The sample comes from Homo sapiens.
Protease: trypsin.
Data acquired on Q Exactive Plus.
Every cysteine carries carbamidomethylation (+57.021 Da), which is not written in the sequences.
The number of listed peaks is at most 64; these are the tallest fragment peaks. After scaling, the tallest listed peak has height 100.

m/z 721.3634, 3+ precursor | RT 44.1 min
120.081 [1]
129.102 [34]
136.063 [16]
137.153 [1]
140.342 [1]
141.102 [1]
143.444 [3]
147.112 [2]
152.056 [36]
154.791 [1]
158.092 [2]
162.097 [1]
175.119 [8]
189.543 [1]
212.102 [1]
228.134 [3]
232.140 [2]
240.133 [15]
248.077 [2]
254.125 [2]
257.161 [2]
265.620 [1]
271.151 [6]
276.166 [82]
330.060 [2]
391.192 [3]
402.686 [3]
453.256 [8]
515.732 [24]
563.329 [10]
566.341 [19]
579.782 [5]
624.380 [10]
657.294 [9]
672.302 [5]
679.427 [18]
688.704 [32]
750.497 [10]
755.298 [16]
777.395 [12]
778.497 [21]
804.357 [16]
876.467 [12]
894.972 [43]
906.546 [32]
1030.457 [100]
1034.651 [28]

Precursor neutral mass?
2161.068 Da = 3 × (m/z − 1.00728).

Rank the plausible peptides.
NRLS(ph)LLVQKPEFHEDTR
P(correct): 99%
Close rivals: n/a

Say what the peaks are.
ion	m/z
imm F	120.081
y1-NH3	158.092
y1	175.119
internal VQ	228.134
b2-NH3	254.125
internal QK	257.161
b2	271.151
y2	276.166
y3	391.192
y6++	402.686
b4-H3PO4	453.256
y8++	515.732
b5-H3PO4	566.341
y9++	579.782
y5	657.294
b6-H3PO4	679.427
parent-H3PO4+++	688.704
internal PEFHED	755.298
b6	777.395
b7-H3PO4	778.497
y6	804.357
b7	876.467
b15-H3PO4++	894.972
b8-H3PO4	906.546
y8	1030.457
b9-H3PO4	1034.651

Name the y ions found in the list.
y1, y2, y3, y5, y6, y8 and y9.

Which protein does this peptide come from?
Regulator of G-protein signaling 18 (RGS18, Q9NS28), residues 46 to 62.

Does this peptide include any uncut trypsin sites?
1 missed: after R2.

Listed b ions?
b2, b6 and b7.